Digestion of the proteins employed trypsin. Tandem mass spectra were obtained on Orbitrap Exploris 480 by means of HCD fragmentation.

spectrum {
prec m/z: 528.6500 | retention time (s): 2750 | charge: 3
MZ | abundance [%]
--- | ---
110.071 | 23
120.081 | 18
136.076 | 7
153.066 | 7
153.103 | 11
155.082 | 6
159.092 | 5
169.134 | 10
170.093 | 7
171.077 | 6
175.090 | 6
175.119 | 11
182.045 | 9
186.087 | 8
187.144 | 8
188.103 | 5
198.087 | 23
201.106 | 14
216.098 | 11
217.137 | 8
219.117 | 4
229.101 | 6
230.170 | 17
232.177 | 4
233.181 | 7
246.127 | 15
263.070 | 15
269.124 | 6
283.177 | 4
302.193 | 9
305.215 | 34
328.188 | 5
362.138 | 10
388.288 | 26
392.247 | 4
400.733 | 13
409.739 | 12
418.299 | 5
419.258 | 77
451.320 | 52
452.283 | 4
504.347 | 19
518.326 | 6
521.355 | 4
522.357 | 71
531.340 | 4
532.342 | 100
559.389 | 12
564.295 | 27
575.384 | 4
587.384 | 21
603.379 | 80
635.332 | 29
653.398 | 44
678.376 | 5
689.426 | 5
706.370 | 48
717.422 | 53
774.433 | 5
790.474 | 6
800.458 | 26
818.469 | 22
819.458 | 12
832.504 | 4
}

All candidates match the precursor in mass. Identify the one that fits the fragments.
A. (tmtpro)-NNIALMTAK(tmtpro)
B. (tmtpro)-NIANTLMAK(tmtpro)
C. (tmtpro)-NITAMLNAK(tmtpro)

B
Matched b and y ions by option: 4 for A, 8 for B and 4 for C.

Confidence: confident
Annotation: 532.342 -> b(2), 603.379 -> b(3), 419.258 -> b(1), 522.357 -> y(2), 717.422 -> b(4), 451.320 -> y(1), 653.398 -> y(3), 305.215 -> cleaved tag, 800.458 -> b(5)-H2O, 198.087 -> internal NT-H2O, 818.469 -> b(5), 504.347 -> a(2), 216.098 -> internal NT, 186.087 -> internal AN, 790.474 -> a(5), 689.426 -> a(4), 188.103 -> internal NT-CO, 575.384 -> a(3)